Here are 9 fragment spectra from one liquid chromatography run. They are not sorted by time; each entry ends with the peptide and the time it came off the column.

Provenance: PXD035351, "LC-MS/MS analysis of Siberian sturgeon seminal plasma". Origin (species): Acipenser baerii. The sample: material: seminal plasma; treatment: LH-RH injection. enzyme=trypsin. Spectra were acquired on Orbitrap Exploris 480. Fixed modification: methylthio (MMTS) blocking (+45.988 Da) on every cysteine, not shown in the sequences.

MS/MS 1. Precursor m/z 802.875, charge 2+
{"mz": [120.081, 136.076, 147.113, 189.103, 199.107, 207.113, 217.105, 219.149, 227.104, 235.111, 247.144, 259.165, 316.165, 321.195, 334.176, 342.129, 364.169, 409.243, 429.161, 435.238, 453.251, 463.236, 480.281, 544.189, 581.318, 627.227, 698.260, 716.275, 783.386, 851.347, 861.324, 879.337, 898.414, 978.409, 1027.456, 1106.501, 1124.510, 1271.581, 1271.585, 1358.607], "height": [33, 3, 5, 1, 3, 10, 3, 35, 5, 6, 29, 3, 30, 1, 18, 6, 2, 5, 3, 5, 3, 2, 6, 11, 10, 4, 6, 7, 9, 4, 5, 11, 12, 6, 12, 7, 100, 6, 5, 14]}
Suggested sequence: VFSFPEDSDTAYVK
Reliability: 99%
Alternatives: none
Assignments:
ion	m/z
y10	1124.510
a2	219.149
imm F	120.081
b3-H2O	316.165
b2	247.144
b3	334.176
y12	1358.607
y8	898.414
y9	1027.456
int PEDSD	544.189
y7	783.386
y10-H2O	1106.501
int PED	342.129
y11	1271.581
y4	480.281
int PE	227.104
y1	147.113
y3	409.243
int PE-CO	199.107
int PEDS	429.161
imm Y	136.076
b4-H2O	463.236
RT: 46.3 min

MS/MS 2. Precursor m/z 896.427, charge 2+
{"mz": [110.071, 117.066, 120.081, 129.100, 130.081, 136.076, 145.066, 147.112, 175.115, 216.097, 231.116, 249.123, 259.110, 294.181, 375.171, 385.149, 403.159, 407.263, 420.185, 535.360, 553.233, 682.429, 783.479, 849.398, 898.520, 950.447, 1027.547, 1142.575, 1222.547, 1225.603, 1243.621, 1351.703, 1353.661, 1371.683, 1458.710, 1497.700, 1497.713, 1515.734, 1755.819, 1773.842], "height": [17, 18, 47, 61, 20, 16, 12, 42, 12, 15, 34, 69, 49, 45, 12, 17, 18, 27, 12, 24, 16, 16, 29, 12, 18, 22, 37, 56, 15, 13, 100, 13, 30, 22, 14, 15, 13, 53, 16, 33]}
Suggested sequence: EFGSQTDEDTFKLFK
Reliability: 99%
Alternatives: none
Assignments:
ion	m/z
y10	1243.621
a2	249.123
y9	1142.575
y13	1515.734
b2-H2O	259.110
imm F	120.081
y2	294.181
y1	147.112
y8	1027.547
y11-H2O	1353.661
y6	783.479
y3	407.263
y4	535.360
y11	1371.683
b4-H2O	403.159
y5	682.429
int SQ	216.097
y12	1458.710
y10-H2O	1225.603
y13-H2O	1497.713
int FGSQ	420.185
RT: 48.4 min

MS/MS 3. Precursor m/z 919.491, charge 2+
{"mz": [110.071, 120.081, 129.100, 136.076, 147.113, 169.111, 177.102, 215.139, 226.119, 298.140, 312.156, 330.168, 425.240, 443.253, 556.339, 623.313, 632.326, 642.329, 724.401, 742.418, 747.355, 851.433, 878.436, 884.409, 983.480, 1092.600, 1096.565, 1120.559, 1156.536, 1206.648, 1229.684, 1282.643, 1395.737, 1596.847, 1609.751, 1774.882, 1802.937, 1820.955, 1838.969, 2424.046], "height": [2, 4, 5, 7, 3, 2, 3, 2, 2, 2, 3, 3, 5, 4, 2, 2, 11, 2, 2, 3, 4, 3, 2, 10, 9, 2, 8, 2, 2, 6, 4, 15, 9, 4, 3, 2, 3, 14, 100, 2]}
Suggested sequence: ELSIIWLVHDPTGTEK
Reliability: 99%
Alternatives: none
Assignments:
ion	m/z
y11	1282.643
y6	632.326
y8	884.409
y12	1395.737
y9	983.480
y10	1096.565
b10	1206.648
b4-H2O	425.240
y7	747.355
b4	443.253
y1	147.113
b3	330.168
b3-H2O	312.156
b6	742.418
b6-H2O	724.401
a2	215.139
b5	556.339
imm H	110.071
RT: 66.5 min

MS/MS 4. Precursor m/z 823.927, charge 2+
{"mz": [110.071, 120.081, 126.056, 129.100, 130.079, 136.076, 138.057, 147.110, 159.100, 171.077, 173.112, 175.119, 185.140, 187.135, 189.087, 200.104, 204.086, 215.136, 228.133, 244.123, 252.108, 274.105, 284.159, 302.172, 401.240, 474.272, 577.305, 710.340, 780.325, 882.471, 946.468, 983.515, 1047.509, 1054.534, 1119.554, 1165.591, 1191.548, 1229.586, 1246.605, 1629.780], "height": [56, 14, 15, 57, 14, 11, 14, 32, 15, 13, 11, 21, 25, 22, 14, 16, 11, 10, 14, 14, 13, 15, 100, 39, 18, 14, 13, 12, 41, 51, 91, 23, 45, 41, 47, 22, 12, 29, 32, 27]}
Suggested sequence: STLVQATPEM[Oxidation]VQQAK
Reliability: 99%
Alternatives: none
Assignments:
ion	m/z
b3-H2O	284.159
y8	946.468
y8-CH4SO	882.471
y9	1047.509
b3	302.172
y1	147.110
y11	1246.605
y11-NH3	1229.586
y9-CH4SO	983.515
b4	401.240
y4	474.272
b2	189.087
b2-H2O	171.077
RT: 19.4 min

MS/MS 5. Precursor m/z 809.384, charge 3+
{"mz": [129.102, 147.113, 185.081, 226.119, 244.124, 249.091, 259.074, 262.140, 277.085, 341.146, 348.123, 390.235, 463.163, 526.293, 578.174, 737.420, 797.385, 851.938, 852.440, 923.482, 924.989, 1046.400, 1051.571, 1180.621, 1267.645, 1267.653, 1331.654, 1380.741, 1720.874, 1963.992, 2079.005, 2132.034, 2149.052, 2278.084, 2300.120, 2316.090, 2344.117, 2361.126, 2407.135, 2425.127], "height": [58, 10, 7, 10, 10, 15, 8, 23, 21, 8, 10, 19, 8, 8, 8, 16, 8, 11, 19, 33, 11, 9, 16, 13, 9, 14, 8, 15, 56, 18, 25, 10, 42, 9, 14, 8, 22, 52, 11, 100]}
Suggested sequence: M[Oxidation]EADDKPQDLSEKADSFIKDK
Reliability: 99%
Alternatives: none
Assignments:
ion	m/z
y1-H2O	129.102
y15	1720.874
y8	923.482
y18	2079.005
y2	262.140
b2	277.085
y3	390.235
y7	852.440
y17	1963.992
y6	737.420
y9	1051.571
a2	249.091
y12	1380.741
y11	1267.653
y10	1180.621
y15-H2O²⁺	851.938
y16²⁺	924.989
b3	348.123
y1	147.113
int PQ	226.119
y19-H2O	2132.034
b9	1046.400
b2-H2O	259.074
int PQD	341.146
y9²⁺	526.293
b5	578.174
RT: 28.6 min

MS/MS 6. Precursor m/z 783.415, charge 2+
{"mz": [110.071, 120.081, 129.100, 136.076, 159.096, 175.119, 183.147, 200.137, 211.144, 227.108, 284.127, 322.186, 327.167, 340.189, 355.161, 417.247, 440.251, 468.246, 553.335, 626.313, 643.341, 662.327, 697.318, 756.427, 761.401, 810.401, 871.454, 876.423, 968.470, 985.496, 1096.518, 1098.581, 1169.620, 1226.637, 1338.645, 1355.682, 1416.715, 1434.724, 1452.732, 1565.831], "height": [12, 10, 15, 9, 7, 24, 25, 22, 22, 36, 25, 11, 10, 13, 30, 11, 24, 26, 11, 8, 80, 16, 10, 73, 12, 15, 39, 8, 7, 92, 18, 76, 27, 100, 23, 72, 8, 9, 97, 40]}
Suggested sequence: LPEGALNDLPELER
Reliability: 99%
Alternatives: none
Assignments:
ion	m/z
y11	1226.637
y13	1452.732
y8	985.496
y5	643.341
y9	1098.581
y6	756.427
y12	1355.682
y7	871.454
int PEGA	355.161
y10	1169.620
b5	468.246
a2	183.147
a5	440.251
y1	175.119
y12-NH3	1338.645
b2	211.144
b8	810.401
b3	340.189
y3	417.247
y13-H2O	1434.724
y5-NH3	626.313
y8-NH3	968.470
RT: 52.9 min

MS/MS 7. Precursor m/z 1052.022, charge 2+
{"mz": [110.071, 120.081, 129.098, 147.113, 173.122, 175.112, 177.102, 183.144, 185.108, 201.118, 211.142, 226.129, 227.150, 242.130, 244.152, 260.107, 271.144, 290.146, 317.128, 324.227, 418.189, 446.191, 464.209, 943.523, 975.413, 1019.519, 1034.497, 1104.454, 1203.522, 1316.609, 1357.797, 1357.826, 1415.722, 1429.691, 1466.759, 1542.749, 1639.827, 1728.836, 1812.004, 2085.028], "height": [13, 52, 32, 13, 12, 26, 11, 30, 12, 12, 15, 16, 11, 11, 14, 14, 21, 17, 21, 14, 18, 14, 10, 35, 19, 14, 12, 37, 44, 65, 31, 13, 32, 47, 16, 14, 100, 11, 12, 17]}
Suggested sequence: QMGFPIILVEQEQQGDDR
Reliability: 90%
Alternatives: none
Assignments:
ion	m/z
y14	1639.827
y11	1316.609
imm F	120.081
y12	1429.691
y10	1203.522
y9	1104.454
b3	317.128
y8	975.413
y2	290.146
int PI	211.142
b2	260.107
int PII	324.227
RT: 71.0 min

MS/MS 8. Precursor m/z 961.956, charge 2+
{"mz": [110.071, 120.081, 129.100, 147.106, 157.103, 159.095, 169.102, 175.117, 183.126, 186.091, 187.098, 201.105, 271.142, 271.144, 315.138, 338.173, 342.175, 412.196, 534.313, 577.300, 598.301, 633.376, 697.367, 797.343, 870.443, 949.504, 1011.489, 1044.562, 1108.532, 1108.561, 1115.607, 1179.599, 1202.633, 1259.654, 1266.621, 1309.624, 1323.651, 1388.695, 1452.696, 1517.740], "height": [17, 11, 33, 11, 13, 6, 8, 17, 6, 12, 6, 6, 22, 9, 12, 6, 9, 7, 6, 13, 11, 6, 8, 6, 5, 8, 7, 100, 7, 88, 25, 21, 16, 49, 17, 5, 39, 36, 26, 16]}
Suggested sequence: GVNAEEGSAPWQVM[Oxidation]LYR
Reliability: 99%
Alternatives: none
Assignments:
ion	m/z
y8-CH4SO	1044.562
y8	1108.561
y11-CH4SO	1259.654
y11	1323.651
y12-CH4SO	1388.695
a2	129.100
y12	1452.696
b3	271.142
y9	1179.599
y1	175.117
y10	1266.621
y10-CH4SO	1202.633
y13-CH4SO	1517.740
y4	598.301
b4	342.175
y5	697.367
y7	1011.489
int PWQ	412.196
b9-H2O	797.343
RT: 50.6 min

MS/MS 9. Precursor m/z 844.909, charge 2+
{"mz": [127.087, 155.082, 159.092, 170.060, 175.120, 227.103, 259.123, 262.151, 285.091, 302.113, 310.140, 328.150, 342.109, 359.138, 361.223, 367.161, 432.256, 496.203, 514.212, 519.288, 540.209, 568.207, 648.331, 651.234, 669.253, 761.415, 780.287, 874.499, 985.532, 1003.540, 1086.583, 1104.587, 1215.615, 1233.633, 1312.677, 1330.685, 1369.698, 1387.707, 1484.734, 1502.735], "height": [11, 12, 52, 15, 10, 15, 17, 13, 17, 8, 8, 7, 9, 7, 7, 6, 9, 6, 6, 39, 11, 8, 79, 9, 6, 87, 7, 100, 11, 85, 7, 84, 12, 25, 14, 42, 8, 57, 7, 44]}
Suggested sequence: WDGPETELIESAVSR
Reliability: 99%
Alternatives: none
Assignments:
ion	m/z
y8	874.499
y7	761.415
y9	1003.540
y10	1104.587
y6	648.331
y13	1387.707
imm W	159.092
y14	1502.735
y12	1330.685
y5	519.288
y11	1233.633
int PE	227.103
y12-H2O	1312.677
y2	262.151
int GP	155.082
y11-H2O	1215.615
int GP-CO	127.087
y9-H2O	985.532
y1	175.120
y4	432.256
y13-H2O	1369.698
b2	302.113
int PET-H2O	310.140
y14-H2O	1484.734
int PET	328.150
b3	359.138
y10-H2O	1086.583
y3	361.223
RT: 60.3 min